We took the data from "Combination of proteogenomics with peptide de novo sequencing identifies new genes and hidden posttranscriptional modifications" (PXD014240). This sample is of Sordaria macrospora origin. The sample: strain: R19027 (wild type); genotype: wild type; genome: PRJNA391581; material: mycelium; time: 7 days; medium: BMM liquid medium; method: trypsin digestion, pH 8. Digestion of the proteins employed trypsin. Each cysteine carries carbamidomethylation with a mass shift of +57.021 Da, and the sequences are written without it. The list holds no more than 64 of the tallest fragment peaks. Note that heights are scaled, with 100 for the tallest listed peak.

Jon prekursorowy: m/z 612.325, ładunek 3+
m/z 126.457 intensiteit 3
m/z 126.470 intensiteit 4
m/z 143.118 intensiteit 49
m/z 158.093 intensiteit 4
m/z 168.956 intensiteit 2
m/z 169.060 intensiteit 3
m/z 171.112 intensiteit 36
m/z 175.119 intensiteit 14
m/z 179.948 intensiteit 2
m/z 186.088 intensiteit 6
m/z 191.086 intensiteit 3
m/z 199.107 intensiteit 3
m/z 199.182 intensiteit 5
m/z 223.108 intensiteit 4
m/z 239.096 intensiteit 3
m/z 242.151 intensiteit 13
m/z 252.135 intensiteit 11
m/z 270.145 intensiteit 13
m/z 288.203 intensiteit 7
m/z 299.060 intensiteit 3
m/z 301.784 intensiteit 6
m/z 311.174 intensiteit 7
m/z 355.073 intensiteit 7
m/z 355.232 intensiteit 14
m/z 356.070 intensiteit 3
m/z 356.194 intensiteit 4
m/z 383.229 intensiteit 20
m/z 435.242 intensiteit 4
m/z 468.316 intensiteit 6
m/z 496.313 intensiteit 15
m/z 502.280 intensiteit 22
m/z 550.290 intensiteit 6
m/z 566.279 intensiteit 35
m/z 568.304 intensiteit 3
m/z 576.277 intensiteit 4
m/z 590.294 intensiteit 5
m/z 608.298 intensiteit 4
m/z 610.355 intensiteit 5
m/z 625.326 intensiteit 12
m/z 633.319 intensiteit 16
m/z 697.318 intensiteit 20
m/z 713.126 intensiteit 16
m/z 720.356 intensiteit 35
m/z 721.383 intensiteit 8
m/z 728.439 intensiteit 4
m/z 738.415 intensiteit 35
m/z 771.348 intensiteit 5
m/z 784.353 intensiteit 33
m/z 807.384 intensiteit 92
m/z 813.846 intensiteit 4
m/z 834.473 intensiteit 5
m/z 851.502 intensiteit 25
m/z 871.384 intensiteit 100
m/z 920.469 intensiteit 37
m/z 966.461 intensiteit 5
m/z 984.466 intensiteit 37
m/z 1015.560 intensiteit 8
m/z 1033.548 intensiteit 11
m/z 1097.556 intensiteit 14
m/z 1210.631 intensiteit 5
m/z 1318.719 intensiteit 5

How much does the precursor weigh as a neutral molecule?
Result 1833.953 Da; calc: (m/z − 1.00728) × 3.

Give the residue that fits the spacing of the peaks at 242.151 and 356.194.
A difference of 114.043 is observed; it matches asparagine (N), residue mass 114.043.

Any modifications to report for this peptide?
Yes, specifically oxidation on M15.

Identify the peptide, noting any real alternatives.
GLANPTALLLSSMMM(+15.99)LR [0.85]; or GLANPTALLLSSMM(+15.99)MLR [0.10]
Positional isomers that this scan does not fully resolve.

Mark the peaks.
175.119 -> y(1); 288.203 -> y(2); 435.242 -> y(3); 566.279 -> y(4); 697.318 -> y(5); 784.353 -> y(6); 871.384 -> y(7); 984.466 -> y(8); 1097.556 -> y(9); 1210.631 -> y(10); 171.112 -> b(2); 242.151 -> b(3); 356.194 -> b(4); 625.326 -> b(7); 738.415 -> b(8); 851.502 -> b(9); 158.093 -> y(1)-NH3; 502.280 -> y(4)-CH4SO; 633.319 -> y(5)-CH4SO; 720.356 -> y(6)-CH4SO; 807.384 -> y(7)-CH4SO; 920.469 -> y(8)-CH4SO; 966.461 -> y(8)-H2O; 1033.548 -> y(9)-CH4SO; 1318.719 -> y(12)-CH4SO; 608.298 -> b(7)-NH3; 721.383 -> b(8)-NH3; 834.473 -> b(9)-NH3; 143.118 -> a(2); 186.088 -> AN internal; 199.107 -> PT internal; 252.135 -> PTA-H2O internal; 270.145 -> PTA internal; 383.229 -> PTAL internal; 496.313 -> PTALL internal

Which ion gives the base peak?
m/z 871.384 represents y(7), namely the last 7 residues (SSMMMLR), charge 1+.

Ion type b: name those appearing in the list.
b2, b3, b4, b7, b8 and b9.

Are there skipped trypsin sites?
Zero missed sites.

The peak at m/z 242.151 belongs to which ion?
Peak at m/z 242.151, assigned b(3): the first 3 residues (GLA), charge 1+.